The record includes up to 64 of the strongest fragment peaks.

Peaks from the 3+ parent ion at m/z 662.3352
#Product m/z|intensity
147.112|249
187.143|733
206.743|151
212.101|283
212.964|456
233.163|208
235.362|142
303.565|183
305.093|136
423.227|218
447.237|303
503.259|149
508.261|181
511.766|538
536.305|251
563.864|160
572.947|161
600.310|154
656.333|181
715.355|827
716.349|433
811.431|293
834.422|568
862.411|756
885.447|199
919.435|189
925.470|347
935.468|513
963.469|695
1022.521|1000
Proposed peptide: [Formyl]-YVRPGGGFTPNFQLFEK (85%)
Mods: formylation on the N-terminus | Elemental formula: C94H133N23O25 | Theoretical neutral mass: 1983.9843 Da | From protein: Glutathione peroxidase 3 (GPX3, P37141) | Location: 121-137 | Organism: Bos taurus | Measured neutral mass: 1983.984 Da | Residues whose order the peaks leave open: Y1-R3, P4-G7, F12-Q13, F15-E16
Interpreted peaks:
147.112	y1
212.101	PN internal
423.227	y3
447.237	b3
503.259	y8-NH3++
511.766	y8++
536.305	y4
600.310	PNFQL internal
656.333	precursor-H2O+++
715.355	b7
716.349	b13-H2O++
811.431	y6
834.422	a8
862.411	b8
925.470	y7
935.468	a9
963.469	b9
1022.521	y8

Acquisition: The sample was prepared from Bos taurus. Digestion was done with trypsin. Data were collected on Q Exactive HF.